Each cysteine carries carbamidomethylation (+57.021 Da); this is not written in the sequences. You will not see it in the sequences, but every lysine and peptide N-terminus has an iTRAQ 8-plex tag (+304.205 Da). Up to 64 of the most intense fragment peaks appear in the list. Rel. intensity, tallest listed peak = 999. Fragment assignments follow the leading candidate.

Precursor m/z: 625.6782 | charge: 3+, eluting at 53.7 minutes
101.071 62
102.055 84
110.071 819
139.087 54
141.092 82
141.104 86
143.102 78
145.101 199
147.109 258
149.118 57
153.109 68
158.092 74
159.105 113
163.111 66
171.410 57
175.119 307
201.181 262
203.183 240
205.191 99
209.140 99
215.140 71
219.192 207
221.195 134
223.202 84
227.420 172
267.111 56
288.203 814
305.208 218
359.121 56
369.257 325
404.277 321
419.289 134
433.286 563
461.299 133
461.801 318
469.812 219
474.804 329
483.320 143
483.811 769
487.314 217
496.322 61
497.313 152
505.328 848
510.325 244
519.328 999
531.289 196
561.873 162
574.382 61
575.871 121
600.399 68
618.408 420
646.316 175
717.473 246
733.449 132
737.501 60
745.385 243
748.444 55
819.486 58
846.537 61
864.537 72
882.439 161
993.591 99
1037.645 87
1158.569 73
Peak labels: b2 (505.328) | imm. H (110.071) | y2 (288.203) | b3 (618.408) | b1 (404.277) | y1 (175.119) | b4 (717.473) | y6 (745.385) | b2-H2O (487.314) | y4 (531.289) | y5 (646.316) | y7 (882.439) | b6 (993.591) | imm. E (102.055) | y1-NH3 (158.092) | y9 (1158.569) | b5 (864.537) | b3-H2O (600.399) | imm. Q (101.071) | b5-H2O (846.537) | internal DQD (359.121)
Sequence: VTLVFEHVDQDLR - 99%
Modified residues: only the fixed ones; Molecular formula: C77[13C]7H135N22[15N]O25; Explained intensity: 41%; Species: Capra hircus; Measured neutral mass: 1874.013 Da; Order not fixed by the main ion series: Q10-D11

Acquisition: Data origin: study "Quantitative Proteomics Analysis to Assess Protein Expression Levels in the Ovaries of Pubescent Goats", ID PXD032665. The sample was prepared from Capra hircus. Sample details: strain: Anhui white goat; material: ovary; itraq mix: prepubertal and pubertal ovaries. Peptides were produced with trypsin as the protease. The peptides were measured on Q Exactive HF.